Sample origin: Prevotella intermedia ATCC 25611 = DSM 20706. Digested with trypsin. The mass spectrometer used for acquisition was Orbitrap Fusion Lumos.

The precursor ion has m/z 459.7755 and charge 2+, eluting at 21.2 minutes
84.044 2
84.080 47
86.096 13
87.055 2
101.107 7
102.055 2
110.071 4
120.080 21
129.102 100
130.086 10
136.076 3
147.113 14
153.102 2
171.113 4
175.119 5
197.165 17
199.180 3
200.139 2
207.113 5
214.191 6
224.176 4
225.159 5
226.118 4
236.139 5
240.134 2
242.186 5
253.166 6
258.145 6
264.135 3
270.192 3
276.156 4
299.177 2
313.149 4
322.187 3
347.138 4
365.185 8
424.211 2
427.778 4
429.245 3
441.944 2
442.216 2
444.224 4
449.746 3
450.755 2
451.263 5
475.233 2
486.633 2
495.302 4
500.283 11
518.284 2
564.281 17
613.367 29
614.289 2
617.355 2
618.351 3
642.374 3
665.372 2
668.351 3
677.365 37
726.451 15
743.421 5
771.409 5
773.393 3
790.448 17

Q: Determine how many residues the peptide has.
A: Number of residues: 8.

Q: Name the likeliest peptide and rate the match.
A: KIIAQM(ox)AK
Confidence: 99%

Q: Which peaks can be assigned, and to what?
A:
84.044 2 imm. Q-NH3
84.080 47 imm. K-NH3
86.096 13 imm. L/I
87.055 2 ?
101.107 7 a1
102.055 2 ?
110.071 4 ?
120.080 21 ?
129.102 100 y1-H2O
130.086 10 y1-NH3
136.076 3 ?
147.113 14 y1
153.102 2 ?
171.113 4 ?
175.119 5 ?
197.165 17 ?
199.180 3 ?
200.139 2 y2-H2O
207.113 5 ?
214.191 6 a2
224.176 4 b2-H2O
225.159 5 b2-NH3
226.118 4 ?
236.139 5 ?
240.134 2 ?
242.186 5 b2
253.166 6 ?
258.145 6 ?
264.135 3 ?
270.192 3 ?
276.156 4 ?
299.177 2 ?
313.149 4 ?
322.187 3 ?
347.138 4 int. AQM(ox)
365.185 8 y3
424.211 2 ?
427.778 4 precursor-CH4SO++
429.245 3 y4-CH4SO
441.944 2 ?
442.216 2 ?
444.224 4 ?
449.746 3 ?
450.755 2 ?
451.263 5 precursor-NH3++
475.233 2 y4-H2O
486.633 2 ?
495.302 4 ?
500.283 11 y5-CH4SO
518.284 2 ?
564.281 17 y5
613.367 29 y6-CH4SO
614.289 2 ?
617.355 2 ?
618.351 3 ?
642.374 3 ?
665.372 2 ?
668.351 3 ?
677.365 37 y6
726.451 15 y7-CH4SO
743.421 5 ?
771.409 5 ?
773.393 3 ?
790.448 17 y7